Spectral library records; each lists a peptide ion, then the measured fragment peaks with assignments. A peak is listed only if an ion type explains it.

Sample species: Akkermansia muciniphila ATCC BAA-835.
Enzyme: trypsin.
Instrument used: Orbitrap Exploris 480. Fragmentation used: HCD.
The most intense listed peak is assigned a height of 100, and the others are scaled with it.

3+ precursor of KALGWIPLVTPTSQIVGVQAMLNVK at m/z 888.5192
1. 101.071 ... 16% imm Q
2. 129.102 ... 77% y1-H2O
3. 147.113 ... 14% y1
4. 159.092 ... 14% imm W
5. 285.158 ... 15% internal GVQ
6. 353.220 ... 21% b4-NH3
7. 360.227 ... 18% y3
8. 414.200 ... 28% internal PTSQ
9. 473.310 ... 18% y4
10. 604.357 ... 15% y5
11. 669.412 ... 65% b6
12. 675.388 ... 24% y6
13. 803.453 ... 41% y7
14. 902.521 ... 20% y8
15. 959.533 ... 100% y9
16. 978.618 ... 40% b9
17. 1058.604 ... 83% y10
18. 1079.664 ... 80% b10
19. 1171.673 ... 18% y11
Est. probability: 99%